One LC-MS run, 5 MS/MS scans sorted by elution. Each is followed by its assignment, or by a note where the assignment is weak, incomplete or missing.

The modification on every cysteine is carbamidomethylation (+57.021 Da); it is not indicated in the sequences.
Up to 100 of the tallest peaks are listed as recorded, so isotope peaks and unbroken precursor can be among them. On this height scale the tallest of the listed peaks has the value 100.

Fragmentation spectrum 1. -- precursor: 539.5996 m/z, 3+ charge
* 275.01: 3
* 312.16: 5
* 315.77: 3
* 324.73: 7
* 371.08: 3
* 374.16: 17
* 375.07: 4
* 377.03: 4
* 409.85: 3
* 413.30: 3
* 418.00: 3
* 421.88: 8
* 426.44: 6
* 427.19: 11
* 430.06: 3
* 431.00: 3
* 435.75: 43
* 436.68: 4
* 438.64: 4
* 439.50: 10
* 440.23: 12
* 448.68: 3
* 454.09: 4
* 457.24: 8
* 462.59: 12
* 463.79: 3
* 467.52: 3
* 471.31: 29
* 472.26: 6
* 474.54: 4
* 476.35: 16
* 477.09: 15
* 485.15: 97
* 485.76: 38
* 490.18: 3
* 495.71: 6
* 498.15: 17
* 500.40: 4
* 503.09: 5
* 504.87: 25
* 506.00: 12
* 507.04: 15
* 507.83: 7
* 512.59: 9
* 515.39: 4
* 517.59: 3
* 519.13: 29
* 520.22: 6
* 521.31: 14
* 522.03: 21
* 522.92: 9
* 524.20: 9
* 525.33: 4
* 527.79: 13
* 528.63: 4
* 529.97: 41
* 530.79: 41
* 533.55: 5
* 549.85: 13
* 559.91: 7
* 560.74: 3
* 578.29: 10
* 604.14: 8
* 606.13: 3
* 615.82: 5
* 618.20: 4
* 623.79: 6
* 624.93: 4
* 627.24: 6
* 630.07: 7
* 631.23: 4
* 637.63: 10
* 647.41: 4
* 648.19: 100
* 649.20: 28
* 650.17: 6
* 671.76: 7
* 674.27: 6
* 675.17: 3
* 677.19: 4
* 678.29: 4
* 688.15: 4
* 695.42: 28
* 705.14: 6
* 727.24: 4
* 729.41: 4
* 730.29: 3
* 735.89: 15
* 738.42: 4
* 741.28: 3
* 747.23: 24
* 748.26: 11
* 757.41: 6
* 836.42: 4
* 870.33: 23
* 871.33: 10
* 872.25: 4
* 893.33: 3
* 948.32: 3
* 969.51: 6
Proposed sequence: VRELENEVEN[Deamidated]EQK
Conf.: likely
Competing matches: VRELENEVENEQ[Deamidated]K [unlikely]
Same sequence; the site is what is uncertain.
Explained peaks for the leading candidate:
y2+ 275.01
y6++ 374.16
b7++ 435.75
y7++ 438.64
b8-H2O++ 476.35
b8++ 485.15
b4+ 498.15
y4+ 519.13
y4+ M+1 520.22
b9++ 549.85
b5+ 627.24
y5+ 648.19
y5+ M+1 649.20
b12++ 735.89
b6+ 741.28
y6+ 747.23
y6+ M+1 748.26
b7+ 870.33
b7+ M+1 871.33

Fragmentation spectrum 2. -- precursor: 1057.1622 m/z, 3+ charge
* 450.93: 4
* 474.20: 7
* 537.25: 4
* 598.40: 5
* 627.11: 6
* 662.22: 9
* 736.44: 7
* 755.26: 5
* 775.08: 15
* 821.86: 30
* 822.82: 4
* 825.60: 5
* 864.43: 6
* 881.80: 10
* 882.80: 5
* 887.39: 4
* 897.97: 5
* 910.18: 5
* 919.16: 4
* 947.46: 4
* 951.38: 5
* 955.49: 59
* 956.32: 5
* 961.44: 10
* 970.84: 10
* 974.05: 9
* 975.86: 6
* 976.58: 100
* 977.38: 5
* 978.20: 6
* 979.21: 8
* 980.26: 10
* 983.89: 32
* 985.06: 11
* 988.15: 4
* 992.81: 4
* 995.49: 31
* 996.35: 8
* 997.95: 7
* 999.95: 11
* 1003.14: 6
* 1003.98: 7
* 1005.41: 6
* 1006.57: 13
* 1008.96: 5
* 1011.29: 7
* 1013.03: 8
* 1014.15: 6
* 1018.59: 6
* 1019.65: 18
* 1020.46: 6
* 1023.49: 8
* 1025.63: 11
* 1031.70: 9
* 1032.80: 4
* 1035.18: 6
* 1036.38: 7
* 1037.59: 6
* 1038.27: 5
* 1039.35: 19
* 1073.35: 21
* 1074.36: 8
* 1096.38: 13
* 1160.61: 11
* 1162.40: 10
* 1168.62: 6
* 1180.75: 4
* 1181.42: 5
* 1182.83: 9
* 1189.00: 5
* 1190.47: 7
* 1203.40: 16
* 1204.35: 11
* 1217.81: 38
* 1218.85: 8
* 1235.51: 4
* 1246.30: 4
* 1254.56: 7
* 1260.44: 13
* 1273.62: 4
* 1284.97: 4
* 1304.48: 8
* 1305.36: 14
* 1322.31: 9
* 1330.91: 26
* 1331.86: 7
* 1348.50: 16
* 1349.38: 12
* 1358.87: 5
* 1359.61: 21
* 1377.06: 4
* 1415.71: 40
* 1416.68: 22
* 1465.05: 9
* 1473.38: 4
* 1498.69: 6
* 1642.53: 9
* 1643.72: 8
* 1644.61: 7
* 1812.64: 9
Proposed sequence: GGAGPP[Oxidation]GPEGGKGPAGPP[Oxidation]GP[Oxidation]PGASGSP[Oxidation]GLQGMP[Oxidation]GER
Conf.: possible
Competing matches: GGAGPP[Oxidation]GPEGGKGPAGPP[Oxidation]GPP[Oxidation]GASGSPGLQGM[Oxidation]P[Oxidation]GER [unlikely]
Same sequence; the site is what is uncertain.
Explained peaks for the leading candidate:
y4+ 474.20
y6+ 662.22
b10-H2O+ 775.08
y17++ 821.86
y20++ 955.49
b12-NH3+ 961.44
y32+++ or b24++ 976.58
b12+ 978.20
y21++ 983.89
y33+++ 995.49
b25++ 1005.41
y22++ 1019.65
y10+ 1073.35
y10+ M+1 1074.36
y24++ or b27-H2O++ 1096.38
y25++ or y11+ 1160.61
y26++ 1189.00
b29++ 1190.47
b15+ 1203.40
b15+ M+1 1204.35
y27++ 1217.81
b30++ 1254.56
b16+ 1260.44
y13+ 1304.48
y29++ 1330.91
b32++ 1348.50
y30++ 1359.61
y31++ 1415.71
y17+ 1642.53
y17+ M+1 1643.72
y19+ 1812.64

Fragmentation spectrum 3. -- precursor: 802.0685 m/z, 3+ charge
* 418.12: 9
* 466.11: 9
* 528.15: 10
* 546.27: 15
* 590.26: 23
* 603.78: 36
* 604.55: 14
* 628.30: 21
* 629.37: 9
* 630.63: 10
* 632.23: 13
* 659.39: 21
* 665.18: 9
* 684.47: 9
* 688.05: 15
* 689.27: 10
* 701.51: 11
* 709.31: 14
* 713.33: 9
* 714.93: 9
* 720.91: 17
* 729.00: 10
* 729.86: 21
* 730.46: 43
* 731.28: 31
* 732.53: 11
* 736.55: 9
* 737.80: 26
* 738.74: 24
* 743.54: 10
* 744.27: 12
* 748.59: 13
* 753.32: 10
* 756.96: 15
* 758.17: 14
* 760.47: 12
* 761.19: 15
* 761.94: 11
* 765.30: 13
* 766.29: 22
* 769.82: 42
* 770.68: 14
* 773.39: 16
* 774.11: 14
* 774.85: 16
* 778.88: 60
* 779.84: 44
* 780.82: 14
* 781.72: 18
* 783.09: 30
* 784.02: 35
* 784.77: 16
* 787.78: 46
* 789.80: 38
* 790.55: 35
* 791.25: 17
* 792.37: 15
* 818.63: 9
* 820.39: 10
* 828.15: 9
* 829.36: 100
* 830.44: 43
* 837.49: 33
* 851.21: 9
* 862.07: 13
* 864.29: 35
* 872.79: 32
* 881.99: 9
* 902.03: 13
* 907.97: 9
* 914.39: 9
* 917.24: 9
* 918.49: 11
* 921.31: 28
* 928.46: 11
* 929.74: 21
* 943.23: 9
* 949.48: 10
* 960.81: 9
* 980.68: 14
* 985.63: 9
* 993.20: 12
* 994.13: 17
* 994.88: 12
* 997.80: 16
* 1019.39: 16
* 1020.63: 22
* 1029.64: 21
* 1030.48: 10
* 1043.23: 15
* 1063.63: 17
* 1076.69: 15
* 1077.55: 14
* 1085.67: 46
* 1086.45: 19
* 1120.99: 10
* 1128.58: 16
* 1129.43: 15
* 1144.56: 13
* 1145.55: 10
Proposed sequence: QQNSHGGFSSTQDTVVALQALSK via the M+1 peak
Conf.: probable
Mods: none | Cleavages seen: 10 of 22 | Order not fixed by the main ion series: Q1-G7, F8-Q12, A20-L21, S22-K23
Explained peaks:
y4+ 418.12
y5+ 546.27
y6+ 659.39
b7+ 709.31
y7+ 730.46
b15-H2O++ 778.88
b15++ 787.78
y8+ 829.36
y8+ M+1 830.44
b16++ 837.49
b17++ 872.79
y9+ 928.46
y10+ 1029.64
b21++ 1085.67
y11+ 1144.56
y11+ M+1 1145.55

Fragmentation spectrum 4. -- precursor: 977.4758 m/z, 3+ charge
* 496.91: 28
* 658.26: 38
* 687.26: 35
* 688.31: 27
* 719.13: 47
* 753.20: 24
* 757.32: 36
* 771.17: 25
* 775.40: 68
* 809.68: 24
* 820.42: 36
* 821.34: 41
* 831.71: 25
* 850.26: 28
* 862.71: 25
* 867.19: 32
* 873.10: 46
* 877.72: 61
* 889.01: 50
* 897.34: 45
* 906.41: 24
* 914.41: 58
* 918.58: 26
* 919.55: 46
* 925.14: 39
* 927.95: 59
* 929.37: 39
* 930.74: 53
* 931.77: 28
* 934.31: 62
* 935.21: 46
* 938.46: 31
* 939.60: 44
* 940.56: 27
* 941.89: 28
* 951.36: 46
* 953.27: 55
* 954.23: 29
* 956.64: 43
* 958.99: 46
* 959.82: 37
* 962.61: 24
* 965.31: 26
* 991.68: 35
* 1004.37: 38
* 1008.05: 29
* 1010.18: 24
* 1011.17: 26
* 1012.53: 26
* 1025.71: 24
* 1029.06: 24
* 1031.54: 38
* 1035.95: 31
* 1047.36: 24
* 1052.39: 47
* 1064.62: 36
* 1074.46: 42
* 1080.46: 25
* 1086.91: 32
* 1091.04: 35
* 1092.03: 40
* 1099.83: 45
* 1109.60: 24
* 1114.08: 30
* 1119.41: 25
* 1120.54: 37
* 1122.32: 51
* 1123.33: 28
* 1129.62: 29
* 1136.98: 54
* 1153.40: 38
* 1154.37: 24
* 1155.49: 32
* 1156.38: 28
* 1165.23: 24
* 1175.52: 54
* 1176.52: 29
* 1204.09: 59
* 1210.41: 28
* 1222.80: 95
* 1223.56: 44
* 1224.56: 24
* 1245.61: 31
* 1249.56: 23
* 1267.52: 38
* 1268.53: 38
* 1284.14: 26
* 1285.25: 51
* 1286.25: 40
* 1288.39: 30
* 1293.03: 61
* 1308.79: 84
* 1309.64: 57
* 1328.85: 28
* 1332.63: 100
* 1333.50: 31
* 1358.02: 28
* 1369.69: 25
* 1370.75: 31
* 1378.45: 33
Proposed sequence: DVVPADNRDDPEIILNTTTYYYSVR via the M+1 peak
Conf.: probable
Mods: none | Cleavages seen: 13 of 24 | Order not fixed by the main ion series: D1-V2, P4-I13
Explained peaks:
y5+ 687.26
b13++ 719.13
b14++ 775.40
y6+ 850.26
b16++ 889.01
b17++ 939.60
y7+ 951.36
y8+ 1052.39
b10-NH3+ 1080.46
b20++ 1122.32
y9+ 1153.40
y9+ M+1 1154.37
y10-H2O+ 1249.56
y10+ 1267.52
y10+ M+1 1268.53
b22++ 1285.25
y22++ 1308.79
b23++ 1328.85
y23++ 1358.02
b24++ 1378.45

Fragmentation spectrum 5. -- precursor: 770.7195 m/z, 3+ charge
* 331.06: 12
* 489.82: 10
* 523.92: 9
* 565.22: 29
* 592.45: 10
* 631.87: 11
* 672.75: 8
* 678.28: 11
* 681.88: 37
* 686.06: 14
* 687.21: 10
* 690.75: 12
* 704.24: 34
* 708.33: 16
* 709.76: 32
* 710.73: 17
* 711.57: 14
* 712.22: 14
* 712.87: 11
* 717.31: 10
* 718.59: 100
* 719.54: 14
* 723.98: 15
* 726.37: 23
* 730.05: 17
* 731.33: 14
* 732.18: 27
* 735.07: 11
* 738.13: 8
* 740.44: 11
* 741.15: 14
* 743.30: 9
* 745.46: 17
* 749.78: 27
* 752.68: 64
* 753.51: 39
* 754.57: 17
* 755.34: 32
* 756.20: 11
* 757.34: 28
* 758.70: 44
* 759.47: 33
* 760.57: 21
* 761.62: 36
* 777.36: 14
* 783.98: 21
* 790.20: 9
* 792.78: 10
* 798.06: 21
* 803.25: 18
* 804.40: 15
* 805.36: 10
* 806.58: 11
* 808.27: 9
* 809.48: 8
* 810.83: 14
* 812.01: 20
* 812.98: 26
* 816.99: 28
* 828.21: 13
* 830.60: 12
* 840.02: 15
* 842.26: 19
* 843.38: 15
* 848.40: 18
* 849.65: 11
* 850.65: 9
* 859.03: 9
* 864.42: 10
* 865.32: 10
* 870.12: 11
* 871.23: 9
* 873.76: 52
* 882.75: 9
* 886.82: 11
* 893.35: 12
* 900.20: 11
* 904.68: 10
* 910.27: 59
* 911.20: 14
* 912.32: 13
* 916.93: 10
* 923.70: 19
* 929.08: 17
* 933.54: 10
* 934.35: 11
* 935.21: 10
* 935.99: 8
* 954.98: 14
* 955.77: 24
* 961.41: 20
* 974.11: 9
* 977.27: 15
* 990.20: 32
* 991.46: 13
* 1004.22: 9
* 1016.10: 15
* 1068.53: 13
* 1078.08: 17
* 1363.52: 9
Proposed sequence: Q[Deamidated]GQYSPMAIEEQVAVIYAGVR
Conf.: likely
Competing matches: QGQ[Deamidated]YSPMAIEEQVAVIYAGVR [unlikely]
Same sequence; the site is what is uncertain.
Explained peaks for the leading candidate:
y3+ 331.06
y5+ or b5+ 565.22
y6+ 678.28
y13++ 723.98
y7+ 777.36
b15++ 816.99
y8+ 848.40
y16++ or b16++ 873.76
y17++ 916.93
b17++ 954.98
b20++ 1068.53
b12+ 1363.52

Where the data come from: Digestion protease: trypsin. Fragmented by CID. Expect fragment mass errors of up to 0.5 m/z.